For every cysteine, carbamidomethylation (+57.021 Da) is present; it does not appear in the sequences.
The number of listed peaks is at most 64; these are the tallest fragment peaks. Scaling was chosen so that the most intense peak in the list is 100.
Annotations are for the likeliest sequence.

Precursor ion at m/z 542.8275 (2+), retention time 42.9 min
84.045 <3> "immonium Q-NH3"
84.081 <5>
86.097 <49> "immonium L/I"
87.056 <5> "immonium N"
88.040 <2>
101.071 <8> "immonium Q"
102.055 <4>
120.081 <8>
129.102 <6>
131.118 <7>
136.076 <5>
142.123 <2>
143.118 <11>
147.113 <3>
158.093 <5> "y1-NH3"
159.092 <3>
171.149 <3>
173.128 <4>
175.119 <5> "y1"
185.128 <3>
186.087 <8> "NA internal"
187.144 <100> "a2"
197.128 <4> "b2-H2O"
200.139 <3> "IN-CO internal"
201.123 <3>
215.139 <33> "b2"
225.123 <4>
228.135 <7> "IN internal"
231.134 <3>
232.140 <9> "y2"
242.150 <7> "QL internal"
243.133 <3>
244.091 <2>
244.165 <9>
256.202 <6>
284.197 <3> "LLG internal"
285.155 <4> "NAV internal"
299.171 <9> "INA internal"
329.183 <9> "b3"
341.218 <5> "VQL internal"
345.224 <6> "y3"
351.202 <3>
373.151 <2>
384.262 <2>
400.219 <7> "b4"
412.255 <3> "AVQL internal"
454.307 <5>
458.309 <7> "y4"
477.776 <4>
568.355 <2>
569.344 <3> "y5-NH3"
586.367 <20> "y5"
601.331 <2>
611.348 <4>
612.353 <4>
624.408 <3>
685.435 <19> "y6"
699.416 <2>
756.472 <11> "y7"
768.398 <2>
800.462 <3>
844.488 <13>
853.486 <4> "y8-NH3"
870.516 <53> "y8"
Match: TINAVQLLGR 0.99
Theoretical neutral mass: 1083.6400 Da; Mass error: +0.4 ppm; Intensity explained: 73%; Bond coverage: 8 of 9; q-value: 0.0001; Protein match: Single-stranded DNA-binding protein, mitochondrial (PSYICH_LOCUS11208, A0A9P0CZ84); Protein positions: 64-73; Order taken from the database: T1-I2

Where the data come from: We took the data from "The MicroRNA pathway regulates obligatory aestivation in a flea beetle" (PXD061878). Sample: Psylliodes chrysocephalus. Sample conditions: material: whole body, adult females (pool of 4). Digestion protease: trypsin. Spectra from Q Exactive, fragmentation method HCD.